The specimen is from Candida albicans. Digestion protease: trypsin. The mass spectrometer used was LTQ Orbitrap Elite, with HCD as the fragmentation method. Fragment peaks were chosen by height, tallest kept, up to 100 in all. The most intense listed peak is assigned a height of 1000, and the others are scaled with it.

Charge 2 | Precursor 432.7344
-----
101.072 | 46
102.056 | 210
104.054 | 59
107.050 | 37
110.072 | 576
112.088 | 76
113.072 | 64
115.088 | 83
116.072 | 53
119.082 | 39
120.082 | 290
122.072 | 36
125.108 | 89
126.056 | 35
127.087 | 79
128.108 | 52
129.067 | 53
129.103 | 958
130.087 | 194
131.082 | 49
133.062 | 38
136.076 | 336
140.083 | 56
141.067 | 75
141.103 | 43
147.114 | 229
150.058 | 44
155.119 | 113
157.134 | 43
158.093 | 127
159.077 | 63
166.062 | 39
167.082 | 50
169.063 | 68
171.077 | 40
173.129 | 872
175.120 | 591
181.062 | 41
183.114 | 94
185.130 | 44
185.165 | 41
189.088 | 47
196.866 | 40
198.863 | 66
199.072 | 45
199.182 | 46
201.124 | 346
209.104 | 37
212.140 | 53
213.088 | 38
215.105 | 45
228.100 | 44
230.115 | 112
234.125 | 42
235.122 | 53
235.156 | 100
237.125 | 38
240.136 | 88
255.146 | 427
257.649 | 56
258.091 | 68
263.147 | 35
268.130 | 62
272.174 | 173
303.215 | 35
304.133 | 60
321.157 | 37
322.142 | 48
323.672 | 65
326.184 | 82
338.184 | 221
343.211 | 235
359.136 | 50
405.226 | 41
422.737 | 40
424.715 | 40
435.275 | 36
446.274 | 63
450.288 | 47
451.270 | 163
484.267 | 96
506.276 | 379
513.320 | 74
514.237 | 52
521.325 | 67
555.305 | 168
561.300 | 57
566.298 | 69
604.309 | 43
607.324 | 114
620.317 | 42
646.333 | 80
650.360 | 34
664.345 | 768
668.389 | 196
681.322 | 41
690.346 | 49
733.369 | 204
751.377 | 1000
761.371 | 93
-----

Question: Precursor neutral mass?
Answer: 863.454 Da, where the mass equals 2 times (m/z − 1.00728).

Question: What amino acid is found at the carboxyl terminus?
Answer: It is arginine (R).

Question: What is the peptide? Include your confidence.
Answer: LSGTYAPR, almost certain

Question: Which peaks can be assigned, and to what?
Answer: 175.120 y1; 272.174 y2; 343.211 y3; 506.276 y4; 607.324 y5; 664.345 y6; 751.377 y7; 201.124 b2; 690.346 b7; 158.093 y1-NH3; 255.146 y2-NH3; 326.184 y3-NH3; 646.333 y6-H2O; 323.672 y6-H2O^2; 733.369 y7-H2O; 183.114 b2-H2O; 240.136 b3-H2O; 173.129 a2; 131.082 internal-GT-CO; 141.067 internal-GT-H2O; 159.077 internal-GT; 304.133 internal-GTY-H2O; 322.142 internal-GTY; 112.088 imm R-NH3; 136.076 imm Y